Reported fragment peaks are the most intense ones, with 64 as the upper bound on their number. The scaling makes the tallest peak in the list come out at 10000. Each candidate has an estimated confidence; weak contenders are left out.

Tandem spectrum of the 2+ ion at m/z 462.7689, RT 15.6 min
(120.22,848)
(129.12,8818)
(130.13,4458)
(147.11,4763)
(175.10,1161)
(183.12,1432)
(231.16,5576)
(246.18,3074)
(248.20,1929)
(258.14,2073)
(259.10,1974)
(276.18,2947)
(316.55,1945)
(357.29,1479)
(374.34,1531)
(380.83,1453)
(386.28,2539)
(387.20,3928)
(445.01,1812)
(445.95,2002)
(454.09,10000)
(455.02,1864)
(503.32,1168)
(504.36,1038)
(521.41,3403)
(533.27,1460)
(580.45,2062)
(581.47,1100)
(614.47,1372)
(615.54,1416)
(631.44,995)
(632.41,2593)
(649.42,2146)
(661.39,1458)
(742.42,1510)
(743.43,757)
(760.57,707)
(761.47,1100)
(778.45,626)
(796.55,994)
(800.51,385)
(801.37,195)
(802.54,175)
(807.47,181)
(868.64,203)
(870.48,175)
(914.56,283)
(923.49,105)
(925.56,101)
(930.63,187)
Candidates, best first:
1) QFQFKVK	very high, 99%
Chemical formula: C45H69N11O10
Mass error: +0.4 ppm
Share of listed intensity explained: 63%
Cleavages seen: 6 of 6
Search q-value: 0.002
Species: Homo sapiens
Order not fixed by the main ion series: none
Fragment assignments:
(120.22,848) = immonium F
(129.12,8818) = y1-18
(130.13,4458) = ?
(147.11,4763) = y1
(175.10,1161) = ?
(183.12,1432) = ?
(231.16,5576) = ?
(246.18,3074) = y2
(248.20,1929) = a2
(258.14,2073) = b2-18
(259.10,1974) = ?
(276.18,2947) = b2
(316.55,1945) = ?
(357.29,1479) = y3-17
(374.34,1531) = y3
(380.83,1453) = ?
(386.28,2539) = b3-18
(387.20,3928) = b3-17
(445.01,1812) = ?
(445.95,2002) = ?
(454.09,10000) = precursor-18^2
(455.02,1864) = ?
(503.32,1168) = y4-18
(504.36,1038) = ?
(521.41,3403) = y4
(533.27,1460) = b4-18
(580.45,2062) = ?
(581.47,1100) = ?
(614.47,1372) = ?
(615.54,1416) = ?
(631.44,995) = y5-18
(632.41,2593) = y5-17
(649.42,2146) = y5
(661.39,1458) = b5-18
(742.42,1510) = ?
(743.43,757) = ?
(760.57,707) = b6-18
(761.47,1100) = b6-17
(778.45,626) = b6
(796.55,994) = y6
(800.51,385) = ?
(801.37,195) = ?
(802.54,175) = ?
(807.47,181) = ?
(868.64,203) = ?
(870.48,175) = ?
(914.56,283) = ?
(923.49,105) = ?
(925.56,101) = ?
(930.63,187) = ?

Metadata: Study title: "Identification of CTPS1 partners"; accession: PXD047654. The sample comes from Homo sapiens. Experimental condition: strain: HEK293T; material: cells; extract: GFP-Trap immunoprecipitate, on-bead tryptic digest. Proteins were proteolysed with trypsin. Data were collected with HCD fragmentation on Orbitrap Fusion. MS2 resolution: low (0.5 m/z tolerance).